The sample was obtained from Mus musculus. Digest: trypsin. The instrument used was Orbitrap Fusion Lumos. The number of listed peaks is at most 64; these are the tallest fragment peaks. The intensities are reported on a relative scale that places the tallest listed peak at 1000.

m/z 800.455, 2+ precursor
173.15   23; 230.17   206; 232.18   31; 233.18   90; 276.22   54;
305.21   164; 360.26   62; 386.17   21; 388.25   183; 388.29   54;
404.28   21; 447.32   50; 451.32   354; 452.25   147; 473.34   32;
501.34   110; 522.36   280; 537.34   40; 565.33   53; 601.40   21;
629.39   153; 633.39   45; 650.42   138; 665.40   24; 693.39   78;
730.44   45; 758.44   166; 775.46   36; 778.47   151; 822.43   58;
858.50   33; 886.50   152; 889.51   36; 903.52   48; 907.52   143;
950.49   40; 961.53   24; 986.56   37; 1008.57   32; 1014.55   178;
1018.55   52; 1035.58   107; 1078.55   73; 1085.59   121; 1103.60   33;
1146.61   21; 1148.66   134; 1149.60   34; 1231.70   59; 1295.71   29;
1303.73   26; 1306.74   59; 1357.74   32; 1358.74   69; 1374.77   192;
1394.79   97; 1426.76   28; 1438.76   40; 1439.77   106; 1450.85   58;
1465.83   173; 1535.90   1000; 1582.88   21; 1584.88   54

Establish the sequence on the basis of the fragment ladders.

The precursor m/z of 800.455 at charge 2+ translates to a neutral mass of 1598.895 Da.

y ions in order from the C-terminus, measured from water plus a proton (19.018):
y1 451.32: +432.30 = K(+304.21)
y2 522.36: +71.04 = A
y3 650.42: +128.06 = Q
y4 778.47: +128.05 = Q
y5 907.52: +129.05 = E
y6 1035.58: +128.06 = Q
y7 1148.66: +113.08 = L/I
Gap between the last y ion and the whole peptide (MH+): 451.24 = M(+15.99) with the terminal +304.21

The b ions, taken from the N-terminus, build up from a proton (1.007):
b1 452.25: +451.24 = M(+15.99) with the terminal +304.21
b2 565.33: +113.08 = L/I
b3 693.39: +128.06 = Q
b4 822.43: +129.04 = E
b5 950.49: +128.06 = Q
b6 1078.55: +128.06 = Q
Mass difference, last b ion to MH+ minus H2O: 503.34 = possibly A + K(+304.21) (order not shown)

Peptide matched to the spectrum: (tmtpro)-M(ox)LQEQQAK(tmtpro), computed mass 1598.895 Da. Telling L from I takes more than these masses.

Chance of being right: 99%
What each peak is:
mz,ion
451.32,y1
522.36,y2
1014.55,b6-CH4SO
758.44,b4-CH4SO
305.21,tag ion
629.39,b3-CH4SO
886.50,b5-CH4SO
778.47,y4
452.25,b1
907.52,y5
650.42,y3
1148.66,y7
1085.59,b7-CH4SO
501.34,b2-CH4SO
1035.58,y6
693.39,b3
1078.55,b6
822.43,b4
565.33,b2
1018.55,y6-NH3
633.39,y3-NH3
537.34,a2
950.49,b5
889.51,y5-H2O
665.40,a3
386.17,internal QEQ